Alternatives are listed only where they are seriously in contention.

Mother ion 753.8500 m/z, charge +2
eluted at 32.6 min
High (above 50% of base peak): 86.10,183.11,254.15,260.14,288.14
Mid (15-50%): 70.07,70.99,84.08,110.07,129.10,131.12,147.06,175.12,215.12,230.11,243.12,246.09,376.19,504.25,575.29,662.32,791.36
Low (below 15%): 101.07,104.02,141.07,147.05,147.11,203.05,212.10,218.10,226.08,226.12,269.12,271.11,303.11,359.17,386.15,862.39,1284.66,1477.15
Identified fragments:
  175.12 y1
  376.19 y3
  504.25 y4
  575.29 y5
  662.32 y6
  791.36 y7
  862.39 y8
  288.14 b2
  359.17 b3
  260.14 a2
  212.10 internal TQ-H2O
  218.10 internal C[Propionamide]A-CO
  230.11 internal TQ
  246.09 internal C[Propionamide]A
  303.11 internal C[Propionamide]AG
  86.10 Imm-L/I
  101.07 Imm-Q
Putative IDs:
* LC[Propionamide]AGTQAESAQSNR (firm, 99%)
Monoisotopic mass: 1505.6893 Da
Error: -2.5 ppm
Share of listed intensity explained: 53%
Cleavages seen: 9 of 13
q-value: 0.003
Taxon: Homo sapiens
Observed mass: 1505.685 Da
Stretches of unproven order: L1-C2, G4-Q6, S12-N13

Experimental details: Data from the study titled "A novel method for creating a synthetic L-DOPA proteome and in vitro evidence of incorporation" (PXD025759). Species sampled: Homo sapiens. Sample details: strain: SH-SY5Y; material: cell lysate tryptic digest (pooled, untreated cells); treatment: none (unconverted control digest); dose: none. Digest: trypsin. Tandem mass spectra were obtained on Q Exactive.